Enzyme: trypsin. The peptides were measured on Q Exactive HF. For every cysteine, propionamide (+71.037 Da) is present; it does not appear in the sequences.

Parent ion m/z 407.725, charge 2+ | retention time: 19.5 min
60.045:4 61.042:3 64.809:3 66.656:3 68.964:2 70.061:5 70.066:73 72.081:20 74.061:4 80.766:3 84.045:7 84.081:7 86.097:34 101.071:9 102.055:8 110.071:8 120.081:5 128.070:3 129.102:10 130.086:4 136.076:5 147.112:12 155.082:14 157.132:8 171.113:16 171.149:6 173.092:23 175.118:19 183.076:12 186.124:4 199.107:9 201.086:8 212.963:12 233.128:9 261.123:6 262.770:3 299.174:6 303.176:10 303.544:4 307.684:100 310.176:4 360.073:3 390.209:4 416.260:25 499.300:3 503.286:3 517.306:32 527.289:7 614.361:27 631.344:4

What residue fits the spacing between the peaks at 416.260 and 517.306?
Delta = 101.046; match: threonine (T) (residue mass 101.048).

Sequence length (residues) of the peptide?
It has 7 residues.

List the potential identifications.
EAPTLQR, probability 0.98

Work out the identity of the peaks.
mz,ion
307.684,y(5)^2
70.066,Imm-P
86.097,Imm-L/I
517.306,y(4)
614.361,y(5)
416.260,y(3)
173.092,a(2)
175.118,y(1)
171.113,internal-PT-CO
183.076,b(2)-H2O
303.176,y(2)
199.107,internal-PT
101.071,Imm-Q
102.055,a(1)
201.086,b(2)
84.045,Imm-E-H2O
299.174,y(5)-NH3^2
74.061,Imm-T
499.300,y(4)-H2O

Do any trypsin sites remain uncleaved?
No missed sites.

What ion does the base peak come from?
Ion y(5)^2 is the peak at m/z 307.684: the last 5 residues (PTLQR), charge 2+.

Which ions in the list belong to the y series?
y1, y2, y3, y4 and y5.